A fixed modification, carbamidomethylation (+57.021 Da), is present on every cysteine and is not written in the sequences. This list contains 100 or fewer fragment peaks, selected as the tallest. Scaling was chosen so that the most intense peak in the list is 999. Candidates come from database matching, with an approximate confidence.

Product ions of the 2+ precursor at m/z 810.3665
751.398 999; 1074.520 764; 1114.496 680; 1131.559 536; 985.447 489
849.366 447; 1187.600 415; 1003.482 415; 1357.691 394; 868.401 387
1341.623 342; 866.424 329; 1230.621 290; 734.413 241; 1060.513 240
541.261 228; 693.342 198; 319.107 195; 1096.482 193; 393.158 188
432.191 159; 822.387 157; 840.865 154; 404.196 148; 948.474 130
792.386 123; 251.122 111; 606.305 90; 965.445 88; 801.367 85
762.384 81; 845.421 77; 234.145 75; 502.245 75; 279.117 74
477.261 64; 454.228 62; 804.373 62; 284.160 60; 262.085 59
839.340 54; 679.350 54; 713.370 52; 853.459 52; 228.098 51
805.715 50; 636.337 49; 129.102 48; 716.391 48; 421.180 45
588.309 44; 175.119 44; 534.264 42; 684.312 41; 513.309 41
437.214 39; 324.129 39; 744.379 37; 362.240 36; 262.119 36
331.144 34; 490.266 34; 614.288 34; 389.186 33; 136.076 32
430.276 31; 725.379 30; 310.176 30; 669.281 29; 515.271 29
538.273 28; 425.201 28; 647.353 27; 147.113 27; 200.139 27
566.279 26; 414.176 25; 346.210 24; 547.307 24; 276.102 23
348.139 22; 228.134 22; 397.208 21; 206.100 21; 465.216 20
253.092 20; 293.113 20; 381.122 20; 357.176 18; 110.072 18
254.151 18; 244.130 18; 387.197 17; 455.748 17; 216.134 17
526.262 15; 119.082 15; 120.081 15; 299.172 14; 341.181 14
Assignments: y1 +K at 147.113 | y2 +S at 234.145 | y3 +K at 362.240 | y4 +D at 477.261 | y5 +E at 606.305 | y6 +S at 693.342 | y7 +E at 822.387 | y8 +Y at 985.447 | y9 +E at 1114.496 | y10 2+ +I at 614.288 | y11 +N at 1341.623 | b2 +MF at 279.117 | b3 +N at 393.158 | y1-H2O at 129.102 | y2-H2O at 216.134 | y5-H2O at 588.309 | y7-H2O at 804.373 | y9-H2O at 1096.482 | a2 at 251.122 | prec-H2O 2+ at 801.367 | int. NIE at 357.176 | F immonium at 120.081 | Y immonium at 136.076
Leading candidate: MFNIEYESEDKSK (0.99)
Molecular formula: C70H106N16O26S
Calculated monoisotopic mass: 1618.7185 Da
Error: -0.0 ppm

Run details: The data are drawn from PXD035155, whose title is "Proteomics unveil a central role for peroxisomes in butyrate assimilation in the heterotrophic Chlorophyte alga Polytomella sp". Material from Polytomella sp. SAG 198.80 was analysed. The enzyme used for digestion was trypsin. The data come from Q Exactive HF.